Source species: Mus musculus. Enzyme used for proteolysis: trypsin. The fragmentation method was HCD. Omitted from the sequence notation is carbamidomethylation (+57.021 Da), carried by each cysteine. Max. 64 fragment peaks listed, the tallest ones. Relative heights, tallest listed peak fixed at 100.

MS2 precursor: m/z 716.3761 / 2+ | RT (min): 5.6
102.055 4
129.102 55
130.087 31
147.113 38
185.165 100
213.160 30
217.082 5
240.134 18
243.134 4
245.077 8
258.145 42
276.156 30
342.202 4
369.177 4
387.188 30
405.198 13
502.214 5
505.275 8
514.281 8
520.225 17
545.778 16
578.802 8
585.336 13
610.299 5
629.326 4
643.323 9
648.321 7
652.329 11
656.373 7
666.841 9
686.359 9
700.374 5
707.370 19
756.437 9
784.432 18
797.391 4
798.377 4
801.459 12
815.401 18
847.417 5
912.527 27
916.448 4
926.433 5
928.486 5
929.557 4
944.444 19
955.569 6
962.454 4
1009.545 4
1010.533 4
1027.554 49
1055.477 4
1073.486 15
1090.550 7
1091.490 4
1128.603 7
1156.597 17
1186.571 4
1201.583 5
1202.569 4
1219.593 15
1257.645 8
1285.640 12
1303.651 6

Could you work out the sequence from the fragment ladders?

The precursor appears at m/z 716.3761 with charge 2+; its neutral mass is 1430.738 Da.

We read the y series from the C-terminus, starting from water plus a proton (19.018):
y1 147.113: +128.095 = K
y2 276.156: +129.043 = E
y3 405.198: +129.042 = E
y4 520.225: +115.027 = D
y5 648.321: +128.096 = K
y7 847.417: +199.096 = a gap consistent with A + Q
y9 1090.550: +243.133 = a gap consistent with D + K, or R + S
y10 1219.593: +129.043 = E
From the final y ion to the full peptide (MH+): 212.15 = a gap consistent with L/I + V

In the b series, reading runs from the N-terminus and begins at a proton (1.007):
b2 213.160: +212.153 = a gap consistent with L/I + V
b3 342.202: +129.042 = E
b5 585.336: +243.134 = a gap consistent with D + K, or R + S
b6 656.373: +71.037 = A
b7 784.432: +128.059 = Q
b8 912.527: +128.095 = K
b9 1027.554: +115.027 = D
b10 1156.597: +129.043 = E
b11 1285.640: +129.043 = E
Whole peptide (MH+, less water) minus the last b ion: 128.09 = K

Reading, N- to C-terminus: [212.153]E[243.134]AQKDEEK (unresolved stretches are given as masses).

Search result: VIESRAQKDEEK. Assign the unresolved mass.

212.153: VI, 212.152 by calculation
243.134: SR, 243.133 by calculation
The whole peptide comes to 1430.737 Da, against 1430.738 measured.

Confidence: 0.99
Peaks accounted for: 185.165: a2, 129.102: y1-H2O, 1027.554: b9, 258.145: y2-H2O, 147.113: y1, 130.087: y1-NH3, 213.160: b2, 276.156: y2, 387.188: y3-H2O, 912.527: b8, 707.370: precursor-H2O^2+, 784.432: b7, 1156.597: b10, 520.225: y4, 545.778: y9^2+, 1219.593: y10, 585.336: b5, 405.198: y3, 1285.640: b11, 756.437: a7, 666.841: y11^2+, 643.323: b11^2+, 578.802: b10^2+, 514.281: b9^2+, 245.077: int(DE), 1257.645: a11, 505.275: b9-H2O^2+, 648.321: y5, 656.373: b6, 1090.550: y9, 1128.603: a10, 847.417: y7, 1201.583: y10-H2O, 217.082: int(ES), 502.214: y4-H2O, 610.299: y10^2+, 102.055: imm. E, 1010.533: b9-NH3, 1009.545: b9-H2O, 243.134: int(IE), 342.202: b3, 1202.569: y10-NH3